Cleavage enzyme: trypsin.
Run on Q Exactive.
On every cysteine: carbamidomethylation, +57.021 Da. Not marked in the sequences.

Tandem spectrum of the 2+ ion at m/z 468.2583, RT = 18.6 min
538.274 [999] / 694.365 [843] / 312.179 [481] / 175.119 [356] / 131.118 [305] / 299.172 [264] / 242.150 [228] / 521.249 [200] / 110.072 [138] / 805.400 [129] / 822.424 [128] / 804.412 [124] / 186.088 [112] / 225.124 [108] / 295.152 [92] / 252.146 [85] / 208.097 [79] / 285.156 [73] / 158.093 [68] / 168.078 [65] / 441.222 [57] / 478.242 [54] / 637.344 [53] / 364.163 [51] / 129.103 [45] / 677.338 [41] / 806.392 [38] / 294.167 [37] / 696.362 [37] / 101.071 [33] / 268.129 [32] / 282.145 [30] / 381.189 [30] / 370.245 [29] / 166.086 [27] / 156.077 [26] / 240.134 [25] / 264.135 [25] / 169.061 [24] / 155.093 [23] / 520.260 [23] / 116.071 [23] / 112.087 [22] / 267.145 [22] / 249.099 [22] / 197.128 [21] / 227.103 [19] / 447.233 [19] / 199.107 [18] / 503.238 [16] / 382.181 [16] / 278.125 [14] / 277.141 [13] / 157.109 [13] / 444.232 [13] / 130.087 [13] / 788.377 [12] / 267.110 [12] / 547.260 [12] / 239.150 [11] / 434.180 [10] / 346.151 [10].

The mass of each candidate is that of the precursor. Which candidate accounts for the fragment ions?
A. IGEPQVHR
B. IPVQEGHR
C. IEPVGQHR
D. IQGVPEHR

IQGVPEHR, option D. Matches among the b and y ions: 3 for A, 3 for B, 3 for C and 9 for D.

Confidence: confident
Explained peaks: imm. Q 101.071 | imm. H 110.072 | imm. R-NH3 112.087 | y1-H2O+ 157.109 | y1-NH3+ 158.093 | y1+ 175.119 | int(QG) 186.088 | int(VP) 197.128 | int(PE-CO) 199.107 | b2-NH3+ 225.124 | int(PE) 227.103 | b2+ 242.150 | int(EH-H2O) 249.099 | int(EH) 267.110 | b3-NH3+ 282.145 | int(QGV) 285.156 | y2-H2O+ 294.167 | y2-NH3+ 295.152 | b3+ 299.172 | y2+ 312.179 | int(PEH-H2O) 346.151 | int(PEH) 364.163 | y3+ 441.222 | y4-H2O+ 520.260 | y4-NH3+ 521.249 | y4+ 538.274 | y5+ 637.344 | y6-NH3+ 677.338 | y6+ 694.365 | y7-H2O+ 804.412 | y7-NH3+ 805.400 | y7+ 822.424